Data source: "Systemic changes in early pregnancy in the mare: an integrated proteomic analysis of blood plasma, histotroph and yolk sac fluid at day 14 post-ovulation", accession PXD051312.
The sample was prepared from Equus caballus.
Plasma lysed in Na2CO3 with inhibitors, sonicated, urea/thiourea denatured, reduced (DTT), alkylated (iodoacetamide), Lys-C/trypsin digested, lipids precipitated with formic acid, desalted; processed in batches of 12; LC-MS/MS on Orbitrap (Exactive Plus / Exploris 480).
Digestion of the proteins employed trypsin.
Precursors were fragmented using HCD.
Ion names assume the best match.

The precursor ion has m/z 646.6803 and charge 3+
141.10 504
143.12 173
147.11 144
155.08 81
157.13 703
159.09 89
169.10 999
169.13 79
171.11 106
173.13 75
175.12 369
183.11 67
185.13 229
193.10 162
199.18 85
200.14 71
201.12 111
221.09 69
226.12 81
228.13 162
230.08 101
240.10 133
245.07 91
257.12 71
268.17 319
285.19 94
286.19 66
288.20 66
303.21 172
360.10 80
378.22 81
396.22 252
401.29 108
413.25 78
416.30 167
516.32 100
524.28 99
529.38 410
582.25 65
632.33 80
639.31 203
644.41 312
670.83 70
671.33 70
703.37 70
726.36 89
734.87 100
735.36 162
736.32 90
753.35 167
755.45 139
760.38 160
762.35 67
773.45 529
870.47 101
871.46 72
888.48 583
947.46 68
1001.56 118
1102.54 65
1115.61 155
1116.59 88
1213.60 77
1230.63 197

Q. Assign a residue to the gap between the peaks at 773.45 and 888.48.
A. The distance between the peaks is 115.03, which fits the residue mass of aspartate (D), 115.03.

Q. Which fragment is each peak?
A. 147.11 [y1], 303.21 [y2], 416.30 [y3], 529.38 [y4], 644.41 [y5], 773.45 [y6], 888.48 [y7], 1001.56 [y8], 1115.61 [y9], 1230.63 [y10], 185.13 [b2], 286.19 [y2-NH3], 200.14 [y3-NH3++], 755.45 [y6-H2O], 378.22 [y6-H2O++], 870.47 [y7-H2O], 1213.60 [y10-NH3], 671.33 [y11-NH3++], 734.87 [y12-H2O++], 735.36 [y12-NH3++], 157.13 [a2], 141.10 [int. PA-CO], 143.12 [int. AV-CO], 169.10 [int. PA], 171.11 [int. AV], 228.13 [int. VQ], 230.08 [int. DN], 245.07 [int. DE], 257.12 [int. QQ], 268.17 [int. PAV], 360.10 [int. DED], 396.22 [int. PAVQ], 524.28 [int. PAVQQ], 639.31 [int. PAVQQD]

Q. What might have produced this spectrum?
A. ALPAVQQDNLDEDLIRK [99%]

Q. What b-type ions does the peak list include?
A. b2.

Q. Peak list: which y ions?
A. y1, y2, y3, y4, y5, y6, y7, y8, y9 and y10.

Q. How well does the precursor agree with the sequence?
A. The computed m/z is 646.6812; the error is therefore -1.4 ppm.